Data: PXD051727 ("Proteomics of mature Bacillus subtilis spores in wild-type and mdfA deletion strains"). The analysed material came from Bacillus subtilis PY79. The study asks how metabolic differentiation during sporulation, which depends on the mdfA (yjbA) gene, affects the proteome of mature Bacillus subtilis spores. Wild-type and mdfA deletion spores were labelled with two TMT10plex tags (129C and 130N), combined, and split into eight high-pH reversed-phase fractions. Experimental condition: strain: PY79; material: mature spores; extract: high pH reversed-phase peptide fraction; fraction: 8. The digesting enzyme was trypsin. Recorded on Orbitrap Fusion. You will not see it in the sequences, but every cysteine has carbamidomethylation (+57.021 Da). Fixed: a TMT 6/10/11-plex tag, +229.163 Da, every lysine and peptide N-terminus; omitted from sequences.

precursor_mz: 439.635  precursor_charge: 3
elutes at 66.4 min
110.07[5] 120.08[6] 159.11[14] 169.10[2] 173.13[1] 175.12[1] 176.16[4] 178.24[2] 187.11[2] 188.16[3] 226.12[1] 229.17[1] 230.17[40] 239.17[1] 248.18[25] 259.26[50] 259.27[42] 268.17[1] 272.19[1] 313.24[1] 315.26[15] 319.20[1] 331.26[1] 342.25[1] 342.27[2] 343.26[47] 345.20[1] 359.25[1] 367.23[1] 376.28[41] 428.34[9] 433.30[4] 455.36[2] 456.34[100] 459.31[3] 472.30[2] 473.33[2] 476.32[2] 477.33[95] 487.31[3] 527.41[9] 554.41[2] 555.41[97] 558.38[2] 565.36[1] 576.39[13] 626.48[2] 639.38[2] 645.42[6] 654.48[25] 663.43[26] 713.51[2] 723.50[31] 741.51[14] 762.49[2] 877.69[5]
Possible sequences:
1. IIVVSVTK | 99%
Molecular formula: C56[13C]8H115N11[15N]2O15
Intensity explained: 77%
Protein: Dephospho-CoA kinase (coaE, O34932)
Protein positions: 130-137
Neutral mass: 1315.883 Da
Order not fixed by the main ion series: none
Ions assigned:
- 456.34: b2
- 555.41: b3
- 477.33: y2
- 343.26: b1
- 376.28: y1
- 230.17: whole tag
- 723.50: b5-H2O
- 663.43: y4
- 654.48: b4
- 315.26: a1
- 741.51: b5
- 159.11: internal VS-CO
- 576.39: y3
- 527.41: a3
- 428.34: a2
- 645.42: y4-H2O
- 459.31: y2-H2O
- 187.11: internal VS
- 169.10: internal VS-H2O
- 713.51: a5
- 626.48: a4
- 558.38: y3-H2O
- 762.49: y5
- 239.17: y2(2+)
- 359.25: y1-NH3